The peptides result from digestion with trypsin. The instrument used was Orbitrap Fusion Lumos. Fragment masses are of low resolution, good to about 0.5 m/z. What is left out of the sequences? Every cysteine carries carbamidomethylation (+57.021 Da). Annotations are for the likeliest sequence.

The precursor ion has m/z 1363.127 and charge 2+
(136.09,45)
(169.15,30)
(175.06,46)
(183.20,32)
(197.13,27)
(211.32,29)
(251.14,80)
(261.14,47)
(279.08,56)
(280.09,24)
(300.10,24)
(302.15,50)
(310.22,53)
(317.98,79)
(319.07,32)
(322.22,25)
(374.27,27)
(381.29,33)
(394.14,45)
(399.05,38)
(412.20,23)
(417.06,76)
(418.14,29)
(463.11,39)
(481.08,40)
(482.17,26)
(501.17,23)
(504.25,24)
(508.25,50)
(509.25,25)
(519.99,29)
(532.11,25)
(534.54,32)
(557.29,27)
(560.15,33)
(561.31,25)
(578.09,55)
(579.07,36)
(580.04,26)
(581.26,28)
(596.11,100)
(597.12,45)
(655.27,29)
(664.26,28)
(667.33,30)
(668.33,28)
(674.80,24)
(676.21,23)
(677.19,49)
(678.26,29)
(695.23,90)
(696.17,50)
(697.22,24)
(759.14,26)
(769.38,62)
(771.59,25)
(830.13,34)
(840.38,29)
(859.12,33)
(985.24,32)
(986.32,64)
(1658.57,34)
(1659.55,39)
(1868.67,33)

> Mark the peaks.
136.09 Y immonium, 175.06 y1, 251.14 a2, 261.14 b2-18, 279.08 b2, 322.22 y2, 394.14 b3, 463.11 b4-18, 481.08 b4, 508.25 y3, 578.09 b5-18, 596.11 b5, 597.12 b5 M+1, 655.27 y4, 677.19 b6-18, 695.23 b6, 696.17 b6 M+1, 769.38 y5, 840.38 b7-18, 985.24 y7

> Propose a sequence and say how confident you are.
{"DYDSDVYPIPVIAYESENFWFR": "99%"}